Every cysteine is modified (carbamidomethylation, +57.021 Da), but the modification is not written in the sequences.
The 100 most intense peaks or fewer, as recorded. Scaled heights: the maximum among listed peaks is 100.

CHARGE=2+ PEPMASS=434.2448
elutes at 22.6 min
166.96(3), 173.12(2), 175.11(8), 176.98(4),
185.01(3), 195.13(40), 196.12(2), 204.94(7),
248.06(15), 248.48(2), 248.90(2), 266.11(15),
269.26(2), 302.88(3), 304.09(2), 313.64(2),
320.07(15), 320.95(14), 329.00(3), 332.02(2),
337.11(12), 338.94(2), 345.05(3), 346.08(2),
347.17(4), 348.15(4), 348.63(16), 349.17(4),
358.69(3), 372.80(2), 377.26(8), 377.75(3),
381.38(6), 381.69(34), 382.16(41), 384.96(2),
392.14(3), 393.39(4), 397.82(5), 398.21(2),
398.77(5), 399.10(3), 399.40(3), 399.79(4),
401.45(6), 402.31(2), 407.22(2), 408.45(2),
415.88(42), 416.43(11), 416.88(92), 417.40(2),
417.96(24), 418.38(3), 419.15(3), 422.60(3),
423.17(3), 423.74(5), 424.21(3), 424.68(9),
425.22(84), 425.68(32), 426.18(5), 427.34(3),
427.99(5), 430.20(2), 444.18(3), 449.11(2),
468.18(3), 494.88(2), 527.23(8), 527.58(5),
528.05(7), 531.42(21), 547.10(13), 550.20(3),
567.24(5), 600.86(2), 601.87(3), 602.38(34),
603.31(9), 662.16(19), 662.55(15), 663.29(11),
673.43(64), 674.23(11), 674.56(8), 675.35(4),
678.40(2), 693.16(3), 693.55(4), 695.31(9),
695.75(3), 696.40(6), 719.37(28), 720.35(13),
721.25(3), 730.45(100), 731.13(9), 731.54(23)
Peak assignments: 175.11: y(1); 195.13: b(2); 248.06: b(3)-H2O; 266.11: b(3); 337.11: b(4); 424.21: b(5); 425.22: prec-H2O++; 531.42: y(5); 602.38: y(6); 603.31: y(6) 13C; 673.43: y(7); 674.23: y(7) 13C; 730.45: y(8)
Peptide: HGAASVGIR
Estimated probability: 99%
Modifications: none
Formula: C36H62N14O11
Calculated mass: 866.4722 Da
Mass error: +3.2 ppm
Cleavages seen: 6 of 8
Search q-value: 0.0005
Neutral mass: 866.475 Da
Residues whose order the peaks leave open: V6-I8

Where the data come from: Material from Arabidopsis thaliana was analysed. The sample: strain: Col-0; material: seedlings; time: 12 days growth; extract: Strep-Tactin affinity purification of TST-AGO1 complexes. Protein digestion was performed with trypsin. Spectra were recorded on Orbitrap Fusion using CID fragmentation. Fragments were measured at unit resolution, so match them within 0.5 m/z.